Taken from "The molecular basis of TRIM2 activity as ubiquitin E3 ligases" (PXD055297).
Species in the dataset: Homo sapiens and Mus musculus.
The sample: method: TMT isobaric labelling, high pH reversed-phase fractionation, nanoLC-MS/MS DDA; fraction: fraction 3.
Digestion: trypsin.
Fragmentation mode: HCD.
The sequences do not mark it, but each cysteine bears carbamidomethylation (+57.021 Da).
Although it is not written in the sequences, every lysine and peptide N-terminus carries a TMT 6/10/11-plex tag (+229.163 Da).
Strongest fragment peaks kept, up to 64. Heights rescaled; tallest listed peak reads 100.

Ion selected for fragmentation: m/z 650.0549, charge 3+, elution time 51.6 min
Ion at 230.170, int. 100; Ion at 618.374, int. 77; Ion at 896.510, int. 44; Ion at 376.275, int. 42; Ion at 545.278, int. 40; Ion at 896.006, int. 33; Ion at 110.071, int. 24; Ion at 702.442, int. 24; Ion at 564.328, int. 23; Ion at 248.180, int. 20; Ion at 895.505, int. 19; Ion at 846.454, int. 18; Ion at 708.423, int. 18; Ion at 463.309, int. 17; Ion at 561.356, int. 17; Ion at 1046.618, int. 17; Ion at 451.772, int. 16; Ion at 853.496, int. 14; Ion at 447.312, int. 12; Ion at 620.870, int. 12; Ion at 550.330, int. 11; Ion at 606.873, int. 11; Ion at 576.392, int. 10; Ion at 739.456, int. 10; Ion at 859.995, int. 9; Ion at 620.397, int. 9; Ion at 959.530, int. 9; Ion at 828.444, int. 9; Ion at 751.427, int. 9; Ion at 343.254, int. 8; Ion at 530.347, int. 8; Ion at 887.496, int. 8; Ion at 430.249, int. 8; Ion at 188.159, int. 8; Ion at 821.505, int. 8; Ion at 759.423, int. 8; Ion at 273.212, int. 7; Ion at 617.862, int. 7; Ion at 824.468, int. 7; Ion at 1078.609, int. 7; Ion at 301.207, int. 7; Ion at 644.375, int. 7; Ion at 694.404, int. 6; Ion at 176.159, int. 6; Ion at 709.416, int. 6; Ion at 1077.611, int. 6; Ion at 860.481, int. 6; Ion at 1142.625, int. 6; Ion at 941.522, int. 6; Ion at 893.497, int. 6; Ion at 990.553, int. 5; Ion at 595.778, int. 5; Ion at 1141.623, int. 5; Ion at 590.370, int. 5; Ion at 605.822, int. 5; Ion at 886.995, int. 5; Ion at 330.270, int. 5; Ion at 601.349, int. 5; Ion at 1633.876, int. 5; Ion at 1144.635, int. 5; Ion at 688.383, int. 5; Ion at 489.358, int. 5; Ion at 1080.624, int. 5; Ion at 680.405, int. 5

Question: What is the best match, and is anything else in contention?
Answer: {"AEDKPQLFNAK": 0.99}

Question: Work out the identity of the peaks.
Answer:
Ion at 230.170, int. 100 tag ion; Ion at 618.374, int. 77 unassigned; Ion at 896.510, int. 44 unassigned; Ion at 376.275, int. 42 y1; Ion at 545.278, int. 40 b3; Ion at 896.006, int. 33 unassigned; Ion at 110.071, int. 24 unassigned; Ion at 702.442, int. 24 y8++; Ion at 564.328, int. 23 b6++; Ion at 248.180, int. 20 unassigned; Ion at 895.505, int. 19 unassigned; Ion at 846.454, int. 18 unassigned; Ion at 708.423, int. 18 y4; Ion at 463.309, int. 17 unassigned; Ion at 561.356, int. 17 y3; Ion at 1046.618, int. 17 y7; Ion at 451.772, int. 16 b4++; Ion at 853.496, int. 14 unassigned; Ion at 447.312, int. 12 y2; Ion at 620.870, int. 12 b7++; Ion at 550.330, int. 11 unassigned; Ion at 606.873, int. 11 unassigned; Ion at 576.392, int. 10 unassigned; Ion at 739.456, int. 10 unassigned; Ion at 859.995, int. 9 unassigned; Ion at 620.397, int. 9 unassigned; Ion at 959.530, int. 9 unassigned; Ion at 828.444, int. 9 unassigned; Ion at 751.427, int. 9 b9++; Ion at 343.254, int. 8 unassigned; Ion at 530.347, int. 8 unassigned; Ion at 887.496, int. 8 unassigned; Ion at 430.249, int. 8 b2; Ion at 188.159, int. 8 unassigned; Ion at 821.505, int. 8 y5; Ion at 759.423, int. 8 unassigned; Ion at 273.212, int. 7 a1; Ion at 617.862, int. 7 unassigned; Ion at 824.468, int. 7 y10++; Ion at 1078.609, int. 7 unassigned; Ion at 301.207, int. 7 b1; Ion at 644.375, int. 7 p-NH3+++; Ion at 694.404, int. 6 b8++; Ion at 176.159, int. 6 unassigned; Ion at 709.416, int. 6 unassigned; Ion at 1077.611, int. 6 unassigned; Ion at 860.481, int. 6 unassigned; Ion at 1142.625, int. 6 unassigned; Ion at 941.522, int. 6 unassigned; Ion at 893.497, int. 6 unassigned; Ion at 990.553, int. 5 unassigned; Ion at 595.778, int. 5 unassigned; Ion at 1141.623, int. 5 unassigned; Ion at 590.370, int. 5 unassigned; Ion at 605.822, int. 5 unassigned; Ion at 886.995, int. 5 unassigned; Ion at 330.270, int. 5 unassigned; Ion at 601.349, int. 5 unassigned; Ion at 1633.876, int. 5 unassigned; Ion at 1144.635, int. 5 unassigned; Ion at 688.383, int. 5 unassigned; Ion at 489.358, int. 5 unassigned; Ion at 1080.624, int. 5 unassigned; Ion at 680.405, int. 5 unassigned

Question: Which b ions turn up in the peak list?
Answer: b1, b2, b3, b4, b6, b7, b8 and b9.

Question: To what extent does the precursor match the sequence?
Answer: Using the theoretical m/z of 650.0539, one obtains an error of +1.6 ppm.

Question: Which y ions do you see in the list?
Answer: y1, y2, y3, y4, y5, y7, y8 and y10.